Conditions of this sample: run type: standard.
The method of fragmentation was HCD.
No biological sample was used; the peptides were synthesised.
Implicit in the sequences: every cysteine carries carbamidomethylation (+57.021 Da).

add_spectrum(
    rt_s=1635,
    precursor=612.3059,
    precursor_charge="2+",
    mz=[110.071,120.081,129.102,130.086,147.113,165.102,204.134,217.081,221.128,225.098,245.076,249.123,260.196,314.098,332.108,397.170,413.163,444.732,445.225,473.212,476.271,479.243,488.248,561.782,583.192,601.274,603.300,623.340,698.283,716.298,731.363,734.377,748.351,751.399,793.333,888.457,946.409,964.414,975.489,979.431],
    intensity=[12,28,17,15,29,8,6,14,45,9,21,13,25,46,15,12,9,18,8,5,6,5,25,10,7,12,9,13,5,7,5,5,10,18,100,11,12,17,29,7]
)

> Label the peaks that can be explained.
147.11 -> y1 +K, 260.20 -> y2 +I, 476.27 -> y4 +SE, 623.34 -> y5 +F, 751.40 -> y6 +Q, 888.46 -> y7 +H, 444.73 -> y7^2, 975.49 -> y8 +S, 488.25 -> y8^2, 561.78 -> y9^2 +F, 249.12 -> b2 +TF, 473.21 -> b4 +SH, 601.27 -> b5 +Q, 964.41 -> b8 +FSE, 129.10 -> y1-18, 130.09 -> y1-17, 734.38 -> y6-17, 479.24 -> y8-18^2, 946.41 -> b8-18, 221.13 -> a2, 603.30 -> parent-18^2, 217.08 -> int SE, 225.10 -> int SH, 110.07 -> imm. H, 120.08 -> imm. F

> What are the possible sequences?
TFSHQFSEIK, firm, 99%

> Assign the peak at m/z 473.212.
The identity of the m/z 473.212 peak is b4: the first 4 residues (TFSH), charge 1+.